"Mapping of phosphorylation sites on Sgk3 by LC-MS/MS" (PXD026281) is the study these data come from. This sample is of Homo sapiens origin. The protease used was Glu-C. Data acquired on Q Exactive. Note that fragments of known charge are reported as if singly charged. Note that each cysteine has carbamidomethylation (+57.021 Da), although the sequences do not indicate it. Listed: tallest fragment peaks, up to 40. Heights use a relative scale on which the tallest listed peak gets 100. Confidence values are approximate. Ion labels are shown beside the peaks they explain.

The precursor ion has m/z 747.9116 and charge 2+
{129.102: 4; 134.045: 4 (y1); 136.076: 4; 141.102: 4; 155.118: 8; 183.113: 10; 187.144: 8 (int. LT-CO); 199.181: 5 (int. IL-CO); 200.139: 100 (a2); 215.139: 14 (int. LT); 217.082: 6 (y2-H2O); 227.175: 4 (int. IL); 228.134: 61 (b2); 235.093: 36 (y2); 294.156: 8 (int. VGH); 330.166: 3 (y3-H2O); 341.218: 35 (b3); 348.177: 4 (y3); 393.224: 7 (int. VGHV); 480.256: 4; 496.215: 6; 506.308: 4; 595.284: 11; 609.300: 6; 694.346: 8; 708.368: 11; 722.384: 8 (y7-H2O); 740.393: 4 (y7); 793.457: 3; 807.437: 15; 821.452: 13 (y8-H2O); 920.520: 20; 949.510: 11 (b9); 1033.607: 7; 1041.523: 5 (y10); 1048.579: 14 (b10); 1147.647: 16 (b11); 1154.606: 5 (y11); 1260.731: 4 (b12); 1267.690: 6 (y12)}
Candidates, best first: {"NILLDSVGHVVLTD": "very strong, 99%"}
Formula: C66H111N17O22
Calculated mass: 1493.8090 Da
Precursor error: -0.2 ppm
Intensity explained: 75%
Bond coverage: 9 of 13
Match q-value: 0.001
Source protein: Serine/threonine-protein kinase Sgk3 (SGK3, Q96BR1)
Protein positions: 291-304
Neutral mass: 1493.809 Da